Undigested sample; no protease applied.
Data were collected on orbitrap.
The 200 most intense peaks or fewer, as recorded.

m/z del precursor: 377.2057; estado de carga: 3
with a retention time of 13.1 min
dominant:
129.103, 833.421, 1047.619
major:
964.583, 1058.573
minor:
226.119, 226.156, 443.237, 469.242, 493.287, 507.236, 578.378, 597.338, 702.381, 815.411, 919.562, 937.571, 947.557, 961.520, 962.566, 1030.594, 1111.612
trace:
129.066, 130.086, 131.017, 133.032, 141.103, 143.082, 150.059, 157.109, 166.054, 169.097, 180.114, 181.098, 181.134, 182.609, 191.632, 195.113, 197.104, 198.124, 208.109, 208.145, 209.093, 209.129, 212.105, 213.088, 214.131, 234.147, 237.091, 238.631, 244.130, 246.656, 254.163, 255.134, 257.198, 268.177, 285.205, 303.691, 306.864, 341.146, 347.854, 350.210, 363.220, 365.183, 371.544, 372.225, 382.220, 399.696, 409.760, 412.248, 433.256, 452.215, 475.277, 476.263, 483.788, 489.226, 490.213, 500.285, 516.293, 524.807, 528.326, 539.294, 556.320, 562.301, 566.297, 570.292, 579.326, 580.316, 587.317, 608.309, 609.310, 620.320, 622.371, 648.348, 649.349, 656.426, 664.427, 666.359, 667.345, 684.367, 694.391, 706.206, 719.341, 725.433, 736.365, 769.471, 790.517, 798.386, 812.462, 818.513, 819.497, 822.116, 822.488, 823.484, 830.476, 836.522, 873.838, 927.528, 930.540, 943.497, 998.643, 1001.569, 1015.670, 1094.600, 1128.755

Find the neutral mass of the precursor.
Take the m/z, subtract 1.00728, multiply what remains by 3, and you get 1128.595 Da.

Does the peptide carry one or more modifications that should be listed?
No.

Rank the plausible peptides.
APKPQDKKSM
Posterior probability: 0.99

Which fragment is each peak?
- a2+, 141.10
- y1+, 150.06
- b2+, 169.10
- y2+, 237.09
- y4-NH3++, 238.63
- internal-PQD, 341.15
- y3+, 365.18
- internal-DKK, 372.23
- internal-KPQD, 469.24
- y4-H2O+, 475.28
- y4-NH3+, 476.26
- y4+, 493.29
- internal-QDKK, 500.29
- internal-PKPQD, 566.30
- internal-PQDKK, 597.34
- y5+, 608.31
- y5+ iso1, 609.31
- internal-PQDKKS, 684.37
- internal-PKPQDK, 694.39
- y6-NH3+, 719.34
- y6+, 736.37
- y7-H2O+, 815.41
- y7+, 833.42
- y8-H2O+, 943.50
- y8+, 961.52
- y9+, 1058.57

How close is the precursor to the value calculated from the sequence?
Compared with the calculated m/z (377.2060), the error amounts to -0.8 ppm.

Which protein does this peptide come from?
Activity-dependent neuroprotector homeobox protein (ADNP, Q9H2P0), residues 272 to 281.

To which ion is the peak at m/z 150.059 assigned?
At m/z 150.059: y1+, corresponding to the last residue (M), charge 1+.

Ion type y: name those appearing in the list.
y1, y2, y3, y4, y5, y6, y7, y8 and y9.